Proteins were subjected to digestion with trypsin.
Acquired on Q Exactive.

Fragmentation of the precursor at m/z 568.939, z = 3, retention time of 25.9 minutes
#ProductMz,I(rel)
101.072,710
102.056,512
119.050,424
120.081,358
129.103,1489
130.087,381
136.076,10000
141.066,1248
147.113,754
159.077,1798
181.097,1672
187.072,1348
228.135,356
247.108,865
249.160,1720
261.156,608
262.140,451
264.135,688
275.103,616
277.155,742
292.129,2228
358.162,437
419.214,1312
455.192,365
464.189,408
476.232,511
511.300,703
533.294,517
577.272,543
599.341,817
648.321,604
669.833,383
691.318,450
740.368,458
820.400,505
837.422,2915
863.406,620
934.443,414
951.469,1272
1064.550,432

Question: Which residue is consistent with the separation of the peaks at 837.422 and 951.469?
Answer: For a gap of 114.047, the match is asparagine (N), with residue mass 114.043.

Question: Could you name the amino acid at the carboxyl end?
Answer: K, lysine.

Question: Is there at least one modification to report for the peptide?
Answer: Nope.

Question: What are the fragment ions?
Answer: imm. Y = 136.076, y7 = 837.422, internal-YQ = 292.129, a2 = 159.077, internal-YL-CO = 249.160, y1-H2O = 129.103, b2 = 187.072, y7^2 = 419.214, y8 = 951.469, y1 = 147.113, internal-YL = 277.155, imm. Q = 101.072, y4 = 511.300, internal-YQ-CO = 264.135, y2 = 261.156, internal-PNDHL = 577.272, imm. E = 102.056, y8^2 = 476.232, y7-NH3 = 820.400, y6 = 740.368, internal-PNDHLN = 691.318, y9 = 1064.550, y8-NH3 = 934.443, internal-PNDH = 464.189, y1-NH3 = 130.087, internal-YQY = 455.192, internal-LN = 228.135

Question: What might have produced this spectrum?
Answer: GEYQYLNPNDHLNK
Confidence: 99%
Another precursor seems to contribute: LKDLEIQSQDGTLDK, 3+, precursor 568.30. Ions: y2 = 262.140, y5 = 533.294, b5 = 599.341, y6 = 648.321, y8 = 863.406